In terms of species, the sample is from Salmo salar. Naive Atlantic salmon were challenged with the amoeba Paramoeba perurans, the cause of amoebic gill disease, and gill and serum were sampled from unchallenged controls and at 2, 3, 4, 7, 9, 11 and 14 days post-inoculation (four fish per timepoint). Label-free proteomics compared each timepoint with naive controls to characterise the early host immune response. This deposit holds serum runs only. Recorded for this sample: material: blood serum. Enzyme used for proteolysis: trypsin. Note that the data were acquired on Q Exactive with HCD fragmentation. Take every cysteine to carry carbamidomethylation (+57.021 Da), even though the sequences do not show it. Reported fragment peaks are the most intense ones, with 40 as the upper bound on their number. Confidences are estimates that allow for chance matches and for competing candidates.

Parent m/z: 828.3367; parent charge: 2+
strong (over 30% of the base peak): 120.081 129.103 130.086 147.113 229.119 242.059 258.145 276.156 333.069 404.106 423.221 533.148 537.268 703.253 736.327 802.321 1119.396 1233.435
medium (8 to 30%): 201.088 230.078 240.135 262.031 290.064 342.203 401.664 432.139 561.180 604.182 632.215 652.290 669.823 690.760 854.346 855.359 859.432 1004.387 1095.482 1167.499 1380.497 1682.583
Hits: {"M(+15.99)CAAE(-18.01)AAVSDDNFEK": "70%"}
Observed mass: 1654.659 Da
Peak annotations:
- 147.11: y1
- 276.16: y2
- 423.22: y3
- 537.27: y4
- 652.29: y5
- 854.35: y7
- 1095.48: y10
- 561.18: b5
- 632.22: b6
- 703.25: b7
- 802.32: b8
- 1004.39: b10
- 1119.40: b11
- 1233.44: b12
- 1380.50: b13
- 129.10: y1-H2O
- 130.09: y1-NH3
- 258.15: y2-H2O
- 290.06: b2-H2O
- 432.14: b4-H2O
- 230.08: internal DN
- 120.08: immonium F